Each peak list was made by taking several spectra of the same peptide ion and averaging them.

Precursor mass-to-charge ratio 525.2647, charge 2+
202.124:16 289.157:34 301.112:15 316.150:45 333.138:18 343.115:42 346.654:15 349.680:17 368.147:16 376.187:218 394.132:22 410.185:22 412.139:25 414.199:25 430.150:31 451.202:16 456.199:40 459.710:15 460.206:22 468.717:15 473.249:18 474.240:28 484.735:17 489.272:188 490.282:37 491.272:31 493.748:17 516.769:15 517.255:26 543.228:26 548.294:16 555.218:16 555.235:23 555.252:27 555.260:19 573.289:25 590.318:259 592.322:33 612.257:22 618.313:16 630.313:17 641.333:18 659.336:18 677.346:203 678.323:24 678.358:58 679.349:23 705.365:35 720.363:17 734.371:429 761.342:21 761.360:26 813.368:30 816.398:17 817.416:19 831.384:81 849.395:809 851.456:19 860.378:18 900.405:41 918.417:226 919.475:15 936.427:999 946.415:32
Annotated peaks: 289.157: y3; 316.150: b3; 376.187: y4; 459.710: y10-H2O++; 468.717: y10++; 489.272: y5; 490.282: y5 iso1; 543.228: b6-H2O; 573.289: y6-NH3; 590.318: y6; 659.336: y7-H2O; 677.346: y7; 678.358: y7 iso1; 734.371: y8; 761.360: b8; 831.384: y9-H2O; 849.395: y9; 918.417: y10-H2O; 936.427: y10
Match: ISDGSTISGGR, confident, 99%
Modified residues: none
Bond coverage: 8 of 10
Residues whose order the peaks leave open: G9-R11

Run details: The sample was sourced from Zea mays. The fragmentation method was CID.